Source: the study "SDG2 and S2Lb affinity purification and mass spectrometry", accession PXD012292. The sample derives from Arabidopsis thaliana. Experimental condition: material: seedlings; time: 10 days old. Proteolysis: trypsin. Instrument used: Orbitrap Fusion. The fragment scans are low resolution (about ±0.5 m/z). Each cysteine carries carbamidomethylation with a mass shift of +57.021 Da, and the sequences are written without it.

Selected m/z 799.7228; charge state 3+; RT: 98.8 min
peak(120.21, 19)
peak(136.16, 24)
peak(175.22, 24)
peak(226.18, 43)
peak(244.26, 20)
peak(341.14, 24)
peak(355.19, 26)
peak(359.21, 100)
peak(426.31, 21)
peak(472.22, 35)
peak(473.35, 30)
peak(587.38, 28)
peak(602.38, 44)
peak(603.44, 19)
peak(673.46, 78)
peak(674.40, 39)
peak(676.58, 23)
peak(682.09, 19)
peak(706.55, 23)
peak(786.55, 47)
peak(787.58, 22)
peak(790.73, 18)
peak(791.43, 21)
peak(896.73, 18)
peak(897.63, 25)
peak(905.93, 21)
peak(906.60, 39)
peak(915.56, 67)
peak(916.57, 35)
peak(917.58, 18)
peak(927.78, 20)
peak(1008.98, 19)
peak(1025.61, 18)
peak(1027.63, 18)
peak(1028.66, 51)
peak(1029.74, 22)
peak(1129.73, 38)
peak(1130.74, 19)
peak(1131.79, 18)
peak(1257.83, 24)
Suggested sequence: (ac)-NSDIDPQEAQQTLEIAEANLR 0.85; else something else 0.15
Mods: acetylation on the N-terminus
Chemical formula: C99H161N29O40
Calculated monoisotopic mass: 2396.1456 Da
Explained intensity: 70%
Bonds covered: 13 of 20
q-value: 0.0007
Protein match: ATP synthase epsilon chain, chloroplastic (atpE, P09468)
Protein positions: 84-104
Species: Arabidopsis thaliana
Measured neutral mass: 2396.147 Da
Stretches of unproven order: N1-S2, P6-Q10, A18-L20
Peak assignments: y1 at 175.22, y4 at 473.35, y5 at 602.38, y6 at 673.46, y7 at 786.55, y8 at 915.56, y9 at 1028.66, y10 at 1129.73, y11 at 1257.83, y16++ at 905.93, b2 at 244.26, b3 at 359.21, b4 at 472.22, b5 at 587.38, b2-H2O at 226.18, b3-H2O at 341.14, b12-H2O++ at 676.58, y5 isotope at 603.44, y6 isotope at 674.40, y7 isotope at 787.58, y8 isotope at 916.57, y9 isotope at 1029.74, y10 isotope at 1130.74